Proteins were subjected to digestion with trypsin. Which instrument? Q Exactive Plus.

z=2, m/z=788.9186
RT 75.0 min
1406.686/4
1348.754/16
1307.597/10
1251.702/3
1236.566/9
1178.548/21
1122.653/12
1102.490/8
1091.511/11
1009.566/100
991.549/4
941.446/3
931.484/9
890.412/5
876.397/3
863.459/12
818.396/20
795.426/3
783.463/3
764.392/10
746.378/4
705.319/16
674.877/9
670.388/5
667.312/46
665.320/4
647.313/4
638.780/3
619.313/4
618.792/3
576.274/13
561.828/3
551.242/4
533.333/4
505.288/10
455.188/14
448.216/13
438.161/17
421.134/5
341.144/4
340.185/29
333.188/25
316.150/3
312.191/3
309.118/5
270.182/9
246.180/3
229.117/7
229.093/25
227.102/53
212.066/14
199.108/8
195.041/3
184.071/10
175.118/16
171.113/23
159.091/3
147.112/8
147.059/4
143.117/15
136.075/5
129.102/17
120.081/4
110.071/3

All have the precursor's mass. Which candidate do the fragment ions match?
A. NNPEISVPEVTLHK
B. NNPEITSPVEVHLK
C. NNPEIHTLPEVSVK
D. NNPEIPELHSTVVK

D. Matched b and y ions stand at 10 for A, 10 for B, 12 for C and 15 for D.

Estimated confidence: 0.99
Fragment assignments:
110.071  imm H
129.102  y1-H2O
147.112  y1
212.066  b2-NH3
229.093  b2
246.180  y2
309.118  b3-NH3
340.185  int PEI
341.144  int NPE
438.161  b4-NH3
455.188  b4
505.288  y9++
533.333  y5
551.242  b5-NH3
561.828  y10++
647.313  b6-H2O
665.320  b6
670.388  y6
674.877  y12++
783.463  y7
890.412  b8-NH3
991.549  y9-H2O
1009.566  y9
1122.653  y10
1251.702  y11
1348.754  y12
Likely interfering peptide: AVVESC[Carbamidomethyl]LLEQDSAR/2 at m/z 788.89, with b2 171.113, y1 175.118, b3 270.182, y3 333.188, y4 448.216, y5 576.274, y6 705.319, y7 818.396, y8 931.484, y9 1091.511, y10 1178.548, y11 1307.597